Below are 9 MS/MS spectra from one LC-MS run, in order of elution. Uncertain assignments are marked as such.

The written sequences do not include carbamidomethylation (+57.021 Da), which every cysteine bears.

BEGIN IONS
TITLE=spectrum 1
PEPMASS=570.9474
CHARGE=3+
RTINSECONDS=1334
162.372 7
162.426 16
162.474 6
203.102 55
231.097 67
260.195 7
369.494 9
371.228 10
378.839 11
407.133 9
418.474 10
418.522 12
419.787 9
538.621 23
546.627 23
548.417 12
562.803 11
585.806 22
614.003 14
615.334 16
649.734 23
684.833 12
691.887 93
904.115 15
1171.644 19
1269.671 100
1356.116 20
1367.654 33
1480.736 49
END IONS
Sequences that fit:
- TEIVSDRKS[Phospho]PEELK (65%)
- TEIVS[Phospho]DRKSPEELK (20%)
The fragments leave the site open.
Fragment assignments, taking the likeliest candidate: 203.102 = a2, 231.097 = b2, 260.195 = y2, 371.228 = y3-H2O, 585.806 = y10-H3PO4^2+, 615.334 = y5, 691.887 = y12-H3PO4^2+, 1269.671 = y11-H3PO4, 1367.654 = y11, 1480.736 = y12

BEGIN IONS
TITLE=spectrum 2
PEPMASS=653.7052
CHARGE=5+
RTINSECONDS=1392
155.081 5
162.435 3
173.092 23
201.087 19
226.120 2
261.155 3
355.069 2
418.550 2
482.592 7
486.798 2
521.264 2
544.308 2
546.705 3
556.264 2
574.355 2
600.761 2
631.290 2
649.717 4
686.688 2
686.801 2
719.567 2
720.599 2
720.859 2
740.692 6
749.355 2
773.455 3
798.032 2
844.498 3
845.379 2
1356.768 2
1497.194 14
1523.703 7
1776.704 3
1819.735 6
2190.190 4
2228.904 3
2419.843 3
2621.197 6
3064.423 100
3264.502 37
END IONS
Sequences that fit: none found

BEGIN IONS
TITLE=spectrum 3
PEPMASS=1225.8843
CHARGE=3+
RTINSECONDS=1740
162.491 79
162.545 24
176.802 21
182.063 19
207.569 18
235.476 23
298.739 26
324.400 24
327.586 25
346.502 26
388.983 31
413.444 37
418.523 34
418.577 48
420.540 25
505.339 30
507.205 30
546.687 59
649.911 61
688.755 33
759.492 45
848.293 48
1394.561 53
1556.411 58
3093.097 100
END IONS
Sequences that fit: no confident match

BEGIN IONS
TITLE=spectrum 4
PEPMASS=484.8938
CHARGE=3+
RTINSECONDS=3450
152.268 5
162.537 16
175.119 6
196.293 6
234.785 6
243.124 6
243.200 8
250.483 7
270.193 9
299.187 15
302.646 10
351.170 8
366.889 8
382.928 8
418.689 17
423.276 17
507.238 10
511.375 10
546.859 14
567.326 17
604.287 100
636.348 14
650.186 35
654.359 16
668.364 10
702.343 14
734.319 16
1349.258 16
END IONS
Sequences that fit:
- RLS[Phospho]LDSPPNMSR (90%)
- RLSLDS[Phospho]PPNMSR (5%)
The fragments leave the site open.
Fragment assignments, taking the likeliest candidate: 175.119 = y1, 270.193 = b2, 302.646 = y5^2+, 351.170 = y6^2+, 507.238 = y4, 567.326 = b5-H3PO4, 604.287 = y5, 654.359 = b6-H3PO4, 734.319 = b6-H2O

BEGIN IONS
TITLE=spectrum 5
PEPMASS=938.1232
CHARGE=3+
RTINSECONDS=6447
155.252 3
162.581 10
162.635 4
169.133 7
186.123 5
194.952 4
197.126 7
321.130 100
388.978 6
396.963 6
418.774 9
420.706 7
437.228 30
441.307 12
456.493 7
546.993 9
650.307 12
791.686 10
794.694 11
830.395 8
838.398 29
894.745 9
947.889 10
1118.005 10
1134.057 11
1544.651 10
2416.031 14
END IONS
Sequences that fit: unassigned

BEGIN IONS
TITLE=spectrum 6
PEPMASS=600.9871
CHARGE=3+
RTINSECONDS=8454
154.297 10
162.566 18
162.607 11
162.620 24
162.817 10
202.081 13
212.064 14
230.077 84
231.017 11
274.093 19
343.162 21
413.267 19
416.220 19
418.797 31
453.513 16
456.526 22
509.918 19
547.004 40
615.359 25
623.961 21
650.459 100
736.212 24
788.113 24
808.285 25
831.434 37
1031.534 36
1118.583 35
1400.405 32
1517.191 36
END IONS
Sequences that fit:
- DNLSLLKADPSSVQWK (60%)
Fragment assignments: 202.081 = a2, 212.064 = b2-H2O, 230.077 = b2, 343.162 = b3, 416.220 = y7^2+, 831.434 = y7

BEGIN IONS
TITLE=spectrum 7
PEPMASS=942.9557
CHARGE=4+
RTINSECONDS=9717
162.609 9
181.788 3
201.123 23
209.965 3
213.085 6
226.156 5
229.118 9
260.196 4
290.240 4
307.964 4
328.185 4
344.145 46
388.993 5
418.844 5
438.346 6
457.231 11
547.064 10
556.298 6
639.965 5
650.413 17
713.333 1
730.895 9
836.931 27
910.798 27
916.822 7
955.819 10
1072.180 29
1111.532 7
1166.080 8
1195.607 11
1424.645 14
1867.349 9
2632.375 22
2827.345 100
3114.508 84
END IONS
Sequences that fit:
- DLDLVYSSAQDLSHQAVHVLSGS[Phospho]APDVLQMHDLK (15%)
- DLDLVY[Phospho]SSAQDLSHQAVHVLSGSAPDVLQMHDLK (10%)
- DLDLVYSSAQDLSHQAVHVLS[Phospho]GSAPDVLQMHDLK (10%)
- DLDLVYS[Phospho]SAQDLSHQAVHVLSGSAPDVLQMHDLK (10%)
The fragments leave the site open.
Fragment assignments, taking the likeliest candidate: 201.123 = a2, 229.118 = b2, 260.196 = y2, 344.145 = b3, 457.231 = b4, 556.298 = b5, 1195.607 = y10

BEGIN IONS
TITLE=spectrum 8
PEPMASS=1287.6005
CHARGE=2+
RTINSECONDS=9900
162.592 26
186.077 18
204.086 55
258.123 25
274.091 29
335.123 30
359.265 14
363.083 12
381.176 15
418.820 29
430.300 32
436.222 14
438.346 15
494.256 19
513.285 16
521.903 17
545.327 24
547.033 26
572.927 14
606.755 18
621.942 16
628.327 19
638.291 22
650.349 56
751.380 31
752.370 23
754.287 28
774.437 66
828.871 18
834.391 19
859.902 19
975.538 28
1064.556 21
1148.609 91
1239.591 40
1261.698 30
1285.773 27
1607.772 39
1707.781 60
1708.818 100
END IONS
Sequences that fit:
- AWTS[Phospho]LDLTDDDLSSSLTQDALVK (50%)
- AWT[Phospho]SLDLTDDDLSSSLTQDALVK (30%)
- AWTSLDLT[Phospho]DDDLSSSLTQDALVK (5%)
The fragments leave the site open.
Fragment assignments, taking the likeliest candidate: 258.123 = b2, 359.265 = y3, 430.300 = y4, 545.327 = y5, 754.287 = b6, 774.437 = y7, 1148.609 = y11, 1261.698 = y12

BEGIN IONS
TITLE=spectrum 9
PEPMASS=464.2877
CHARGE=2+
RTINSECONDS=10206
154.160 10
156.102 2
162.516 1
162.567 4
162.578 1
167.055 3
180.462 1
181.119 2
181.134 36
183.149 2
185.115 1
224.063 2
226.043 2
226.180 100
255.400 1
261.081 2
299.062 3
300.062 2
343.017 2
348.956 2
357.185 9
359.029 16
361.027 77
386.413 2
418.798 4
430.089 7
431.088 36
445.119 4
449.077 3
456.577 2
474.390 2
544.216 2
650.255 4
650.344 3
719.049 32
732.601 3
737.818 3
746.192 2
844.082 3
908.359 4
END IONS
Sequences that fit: unassigned

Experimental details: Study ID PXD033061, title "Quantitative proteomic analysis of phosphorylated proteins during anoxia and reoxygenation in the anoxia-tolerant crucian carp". This one is from Carassius carassius. Sample details: material: brain; extract: phosphopeptides (TiO2 enrichment). Protein cleavage by trypsin. What were the spectra measured on? Q Exactive.